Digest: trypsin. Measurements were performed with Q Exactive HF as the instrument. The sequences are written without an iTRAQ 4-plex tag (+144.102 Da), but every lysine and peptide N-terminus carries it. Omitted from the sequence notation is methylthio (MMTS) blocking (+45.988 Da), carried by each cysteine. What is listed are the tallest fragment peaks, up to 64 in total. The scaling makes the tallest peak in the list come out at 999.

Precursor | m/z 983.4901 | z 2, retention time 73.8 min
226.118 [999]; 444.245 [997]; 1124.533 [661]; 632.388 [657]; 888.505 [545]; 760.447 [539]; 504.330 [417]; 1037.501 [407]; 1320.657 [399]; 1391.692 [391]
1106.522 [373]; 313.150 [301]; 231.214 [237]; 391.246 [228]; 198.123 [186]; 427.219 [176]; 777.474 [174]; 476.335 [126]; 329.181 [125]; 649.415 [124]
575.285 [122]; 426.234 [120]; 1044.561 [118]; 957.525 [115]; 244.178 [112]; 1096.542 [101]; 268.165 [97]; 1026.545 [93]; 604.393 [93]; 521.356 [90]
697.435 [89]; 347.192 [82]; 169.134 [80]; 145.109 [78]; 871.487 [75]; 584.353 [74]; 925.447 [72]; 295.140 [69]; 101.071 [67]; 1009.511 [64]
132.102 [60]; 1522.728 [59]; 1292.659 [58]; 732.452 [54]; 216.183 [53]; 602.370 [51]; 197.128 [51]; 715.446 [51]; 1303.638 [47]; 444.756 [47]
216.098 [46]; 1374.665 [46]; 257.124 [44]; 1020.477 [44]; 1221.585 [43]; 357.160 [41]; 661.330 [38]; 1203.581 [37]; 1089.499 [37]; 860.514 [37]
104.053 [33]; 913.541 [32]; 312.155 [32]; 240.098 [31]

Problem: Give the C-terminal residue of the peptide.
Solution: R (arginine).

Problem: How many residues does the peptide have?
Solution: Residue count: 15.

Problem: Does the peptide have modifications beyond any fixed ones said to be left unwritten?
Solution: Yes: oxidation on M12.

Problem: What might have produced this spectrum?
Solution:
1) VFLQQQCSPVVM[Oxidation]PQR (prob. 90%)

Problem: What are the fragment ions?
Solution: 226.118 (int PQ), 1124.533 (b8), 632.388 (b4), 888.505 (b6), 760.447 (b5), 504.330 (b3), 1037.501 (b7), 1320.657 (b10), 1106.522 (b8-H2O), 391.246 (b2), 198.123 (int PQ-CO), 476.335 (a3), 244.178 (b1), 1096.542 (a8), 604.393 (a4), 169.134 (int PV-CO), 145.109 (intact tag), 101.071 (Q immonium), 1009.511 (a7), 1292.659 (a10), 732.452 (a5), 216.183 (a1), 197.128 (int PV), 1303.638 (b10-NH3), 257.124 (int QQ), 1020.477 (b7-NH3), 1221.585 (b9), 1203.581 (b9-H2O), 860.514 (a6), 104.053 (M immonium)

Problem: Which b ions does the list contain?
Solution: b1, b2, b3, b4, b5, b6, b7, b8, b9 and b10.

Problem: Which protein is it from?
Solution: Low-molecular-weight glutenin subunit (GluA3-23, D2DII5, Triticum aestivum), residues 139 to 153; it is shared, with other genes numbering 2.